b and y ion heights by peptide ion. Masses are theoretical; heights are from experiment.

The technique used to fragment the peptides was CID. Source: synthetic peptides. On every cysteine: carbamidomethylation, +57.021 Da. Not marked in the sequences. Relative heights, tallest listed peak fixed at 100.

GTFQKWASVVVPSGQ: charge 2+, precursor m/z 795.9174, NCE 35
291.130; 1 = y3,
306.145; 1 = b3,
388.183; 72 = y4,
410.211; 1 = b7++,
434.203; 1 = b4,
487.251; 41 = y5,
503.261; 1 = b9++,
552.795; 1 = b10++,
562.298; 1 = b5,
579.319; 1 = y11++,
586.320; 14 = y6,
602.330; 1 = b11++,
643.349; 1 = y12++,
650.856; 1 = b12++,
685.388; 3 = y7,
694.372; 1 = b13++,
716.883; 1 = y13++,
722.883; 5 = b14++,
748.378; 2 = b6,
767.407; 1 = y14++,
772.420; 9 = y8,
819.415; 8 = b7,
843.457; 2 = y9,
906.447; 4 = b8,
1005.515; 27 = b9,
1029.536; 2 = y10,
1104.584; 48 = b10,
1157.631; 1 = y11,
1203.652; 100 = b11,
1285.690; 1 = y12,
1300.705; 1 = b12,
1387.737; 1 = b13,
1432.758; 1 = y13,
1444.758; 1 = b14

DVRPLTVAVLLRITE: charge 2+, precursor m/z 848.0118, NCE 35
249.108; 1 = y2,
362.192; 1 = y3,
371.204; 1 = b3,
391.232; 1 = b7++,
422.269; 1 = y7++,
426.751; 1 = b8++,
457.787; 1 = y8++,
468.257; 1 = b4,
476.285; 1 = b9++,
507.321; 1 = y9++,
518.293; 1 = y4,
532.827; 1 = b10++,
581.341; 1 = b5,
589.369; 1 = b11++,
614.387; 1 = y11++,
631.377; 1 = y5,
662.914; 1 = y12++,
667.419; 2 = b12++,
682.388; 1 = b6,
723.961; 1 = b13++,
740.964; 3 = y13++,
744.461; 1 = y6,
774.485; 1 = b14++,
781.457; 2 = b7,
790.498; 100 = y14++,
843.530; 1 = y7,
852.494; 1 = b8,
914.567; 1 = y8,
951.562; 1 = b9,
1013.635; 1 = y9,
1064.646; 1 = b10,
1114.683; 1 = y10,
1177.730; 1 = b11,
1227.767; 1 = y11,
1324.820; 8 = y12

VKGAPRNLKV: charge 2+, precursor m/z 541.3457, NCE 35
227.145; 1 = b5++,
228.171; 12 = b2,
246.181; 3 = y2,
285.192; 15 = b3,
305.195; 1 = b6++,
356.229; 5 = b4,
359.265; 1 = y3,
362.217; 1 = b7++,
363.735; 1 = y6++,
399.253; 1 = y7++,
418.759; 3 = b8++,
427.764; 12 = y8++,
453.282; 1 = b5,
473.308; 5 = y4,
482.806; 100 = b9++,
491.811; 65 = y9++,
609.383; 12 = b6,
629.409; 1 = y5,
723.426; 2 = b7,
726.462; 30 = y6,
797.499; 3 = y7,
836.510; 11 = b8,
854.521; 74 = y8,
964.605; 1 = b9,
982.616; 1 = y9

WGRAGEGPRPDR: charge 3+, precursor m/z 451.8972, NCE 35
175.119; 24 = y1,
194.103; 1 = y3++,
236.127; 1 = b4++,
244.108; 1 = b2,
264.638; 1 = b5++,
272.154; 1 = y4++,
290.146; 1 = y2,
320.680; 3 = y5++,
329.159; 1 = b6++,
349.191; 100 = y6++,
357.670; 1 = b7++,
387.199; 9 = y3,
400.209; 3 = b3,
406.196; 1 = b8++,
413.712; 1 = y7++,
442.223; 2 = y8++,
471.246; 2 = b4,
477.741; 8 = y9++,
484.246; 4 = b9++,
528.268; 3 = b5,
532.773; 1 = b10++,
543.300; 1 = y4,
584.302; 1 = y11++,
590.286; 75 = b11++,
640.353; 2 = y5,
657.310; 49 = b6,
697.374; 1 = y6,
714.332; 4 = b7,
811.385; 1 = b8,
883.438; 1 = y8

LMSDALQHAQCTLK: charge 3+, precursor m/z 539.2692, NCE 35
181.126; 1 = y3++,
245.132; 6 = b2,
260.197; 1 = y2,
261.141; 1 = y4++,
332.164; 1 = b3,
361.245; 1 = y3,
429.219; 1 = y7++,
447.191; 1 = b4,
448.718; 1 = b8++,
484.237; 1 = b9++,
493.248; 1 = y8++,
518.228; 1 = b5,
521.275; 1 = y4,
548.266; 1 = b10++,
549.790; 1 = y9++,
585.308; 2 = y10++,
628.282; 1 = b11++,
631.312; 1 = b6,
642.822; 2 = y11++,
649.334; 1 = y5,
678.805; 1 = b12++,
686.338; 100 = y12++,
720.371; 1 = y6,
751.858; 8 = y13++,
759.371; 1 = b7,
857.430; 1 = y7,
896.429; 1 = b8,
967.467; 1 = b9,
985.488; 1 = y8,
1095.525; 1 = b10,
1098.572; 1 = y9,
1284.636; 1 = y11,
1356.604; 1 = b12

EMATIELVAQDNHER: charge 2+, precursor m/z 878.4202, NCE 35
261.090; 1 = b2,
304.162; 2 = y2,
332.127; 1 = b3,
433.175; 1 = b4,
435.197; 1 = y7++,
441.220; 4 = y3,
484.731; 1 = y8++,
541.273; 1 = y9++,
546.259; 2 = b5,
555.263; 12 = y4,
605.794; 1 = y10++,
662.336; 3 = y11++,
670.290; 16 = y5,
675.302; 3 = b6,
712.860; 6 = y12++,
726.843; 1 = b13++,
748.379; 8 = y13++,
788.386; 4 = b7,
791.364; 1 = b14++,
798.349; 26 = y6,
813.899; 3 = y14++,
869.386; 100 = y7,
887.454; 2 = b8,
958.491; 3 = b9,
968.454; 35 = y8,
1081.538; 25 = y9,
1086.550; 1 = b10,
1201.577; 2 = b11,
1210.581; 31 = y10,
1315.620; 1 = b12,
1323.665; 7 = y11,
1424.713; 3 = y12,
1452.679; 3 = b13,
1495.750; 1 = y13,
1581.721; 4 = b14

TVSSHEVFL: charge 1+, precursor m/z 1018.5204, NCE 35
288.155; 1 = b3,
375.187; 1 = b4,
378.239; 1 = y3,
507.281; 1 = y4,
512.246; 8 = b5,
641.289; 51 = b6,
644.340; 5 = y5,
731.372; 4 = y6,
740.357; 100 = b7,
818.404; 12 = y7,
887.426; 80 = b8,
917.473; 1 = y8

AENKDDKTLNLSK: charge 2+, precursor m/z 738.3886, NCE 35
234.145; 7 = y2,
315.130; 5 = b3,
337.143; 2 = b6++,
338.205; 1 = y6++,
347.229; 7 = y3,
402.253; 1 = y7++,
443.225; 9 = b4,
459.766; 2 = y8++,
461.272; 13 = y4,
508.256; 1 = b9++,
517.280; 1 = y9++,
558.252; 17 = b5,
565.278; 6 = b10++,
574.356; 15 = y5,
581.327; 6 = y10++,
621.820; 6 = b11++,
638.349; 100 = y11++,
665.336; 17 = b12++,
673.279; 37 = b6,
675.404; 26 = y6,
702.870; 7 = y12++,
801.374; 11 = b7,
803.499; 39 = y7,
902.421; 3 = b8,
918.525; 37 = y8,
1015.505; 19 = b9,
1033.552; 57 = y9,
1129.548; 12 = b10,
1161.647; 5 = y10,
1242.632; 23 = b11,
1275.690; 5 = y11,
1329.664; 10 = b12,
1404.733; 1 = y12

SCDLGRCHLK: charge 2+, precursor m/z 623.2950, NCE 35
248.070; 3 = b2,
260.197; 9 = y2,
345.155; 1 = b6++,
357.197; 1 = y5++,
363.097; 15 = b3,
385.708; 1 = y6++,
397.256; 4 = y3,
425.171; 1 = b7++,
442.250; 74 = y7++,
476.181; 6 = b4,
493.700; 70 = b8++,
499.764; 13 = y8++,
533.202; 4 = b5,
550.242; 100 = b9++,
557.286; 8 = y4,
579.779; 4 = y9++,
689.304; 8 = b6,
713.388; 3 = y5,
770.409; 16 = y6,
849.334; 10 = b7,
883.493; 16 = y7,
986.393; 39 = b8,
998.520; 9 = y8,
1099.477; 23 = b9

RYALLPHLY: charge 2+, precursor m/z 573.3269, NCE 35
182.081; 1 = y1,
295.165; 5 = y2,
309.192; 1 = b5++,
320.172; 1 = b2,
321.684; 1 = y5++,
357.719; 3 = b6++,
378.226; 1 = y6++,
391.209; 1 = b3,
413.745; 1 = y7++,
426.248; 100 = b7++,
432.224; 2 = y3,
482.790; 51 = b8++,
495.276; 1 = y8++,
504.293; 4 = b4,
529.277; 18 = y4,
617.377; 41 = b5,
642.361; 1 = y5,
714.430; 5 = b6,
755.445; 1 = y6,
826.482; 1 = y7,
851.489; 15 = b7,
964.573; 1 = b8,
989.545; 1 = y8

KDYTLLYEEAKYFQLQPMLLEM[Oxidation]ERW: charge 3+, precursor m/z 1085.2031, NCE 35
311.166; 1 = b5++,
319.142; 1 = y4++,
361.198; 1 = y2,
383.663; 1 = y5++,
407.193; 1 = b3,
440.205; 1 = y6++,
449.239; 1 = b7++,
490.241; 2 = y3,
496.747; 1 = y7++,
508.240; 1 = b4,
513.761; 1 = b8++,
562.267; 1 = y8++,
613.801; 1 = b10++,
621.324; 6 = b5,
637.276; 4 = y4,
677.848; 1 = b11++,
731.365; 1 = y11++,
734.408; 14 = b6,
759.380; 2 = b12++,
766.319; 9 = y5,
795.394; 1 = y12++,
832.914; 4 = b13++,
868.929; 1 = y13++,
879.403; 17 = y6,
896.943; 5 = b14++,
897.472; 17 = b7,
950.460; 1 = y14++,
953.485; 17 = b15++,
992.487; 12 = y7,
1017.515; 47 = b16++,
1026.514; 8 = b8,
1050.026; 4 = y16++,
1066.041; 2 = b17++,
1114.548; 5 = y17++,
1123.527; 5 = y8,
1131.561; 4 = b18++,
1155.557; 7 = b9,
1179.069; 11 = y18++,
1188.103; 11 = b19++,
1220.580; 100 = y9,
1226.594; 9 = b10,
1244.645; 10 = b20++,
1260.601; 20 = y19++,
1309.167; 3 = b21++,
1317.143; 15 = y20++,
1348.639; 16 = y10,
1354.689; 4 = b11,
1373.685; 5 = y21++,
1382.684; 2 = b22++,
1424.208; 4 = y22++,
1447.206; 3 = b23++,
1461.723; 8 = y11,
1505.740; 7 = y23++,
1517.752; 2 = b12,
1563.254; 12 = y24++,
1589.781; 3 = y12,
1664.821; 3 = b13,
1736.850; 2 = y13,
1792.879; 2 = b14,
1899.913; 1 = y14,
1905.963; 2 = b15

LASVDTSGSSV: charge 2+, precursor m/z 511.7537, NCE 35
185.128; 10 = b2,
205.118; 14 = y2,
272.160; 28 = b3,
292.150; 4 = y3,
349.172; 15 = y4,
371.229; 26 = b4,
436.204; 100 = y5,
486.256; 84 = b5,
537.251; 49 = y6,
587.304; 75 = b6,
652.278; 80 = y7,
674.336; 25 = b7,
731.357; 11 = b8,
751.347; 24 = y8,
818.389; 33 = b9,
838.379; 7 = y9,
905.421; 49 = b10,
909.416; 3 = y10